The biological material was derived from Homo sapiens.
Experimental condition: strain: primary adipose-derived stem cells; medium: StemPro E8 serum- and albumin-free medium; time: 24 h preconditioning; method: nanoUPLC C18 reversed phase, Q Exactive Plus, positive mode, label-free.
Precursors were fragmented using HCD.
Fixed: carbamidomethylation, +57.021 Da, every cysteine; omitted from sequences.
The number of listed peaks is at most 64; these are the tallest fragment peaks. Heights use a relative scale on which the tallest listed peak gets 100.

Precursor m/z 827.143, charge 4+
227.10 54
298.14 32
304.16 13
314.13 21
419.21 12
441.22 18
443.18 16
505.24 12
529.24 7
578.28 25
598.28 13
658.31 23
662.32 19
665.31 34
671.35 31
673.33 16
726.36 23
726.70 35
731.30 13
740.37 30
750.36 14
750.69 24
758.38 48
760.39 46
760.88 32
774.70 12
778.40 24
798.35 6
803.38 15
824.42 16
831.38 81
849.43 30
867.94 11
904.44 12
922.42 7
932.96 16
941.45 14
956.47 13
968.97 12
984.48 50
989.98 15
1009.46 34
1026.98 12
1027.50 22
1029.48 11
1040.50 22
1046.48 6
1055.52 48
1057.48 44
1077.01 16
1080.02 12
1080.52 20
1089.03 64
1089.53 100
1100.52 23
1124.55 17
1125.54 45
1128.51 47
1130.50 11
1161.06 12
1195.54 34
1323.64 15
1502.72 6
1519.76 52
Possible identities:
- [+42.0106]-LREGTCPEAPTDECKPVKWCALSHHER (90%)
PTMs: acetylation on the N-terminus
Chemical formula: C139H217N43O45S3
Monoisotopic mass: 3304.5176 Da
Share of listed intensity explained: 37%
Bonds covered: 16 of 26
Observed mass: 3304.543 Da
Order not fixed by the main ion series: L1-E8, T11-D12, P16-V17, E26-R27
Fragment matches: 304.16 -> y2; 441.22 -> y3; 578.28 -> y4; 665.31 -> y5; 778.40 -> y6; 849.43 -> y7; 1009.46 -> y8; 505.24 -> y8^2; 1195.54 -> y9; 598.28 -> y9^2; 1323.64 -> y10; 662.32 -> y10^2; 1519.76 -> y12; 760.39 -> y12^2; 824.42 -> y13^2; 904.44 -> y14^2; 968.97 -> y15^2; 1077.01 -> y17^2; 1125.54 -> y18^2; 750.69 -> y18^3; 1161.06 -> y19^2; 1502.72 -> y12-17; 298.14 -> internal-PEA; 314.13 -> internal-PTD; 443.18 -> internal-PTDE; 731.30 -> internal-PTDECK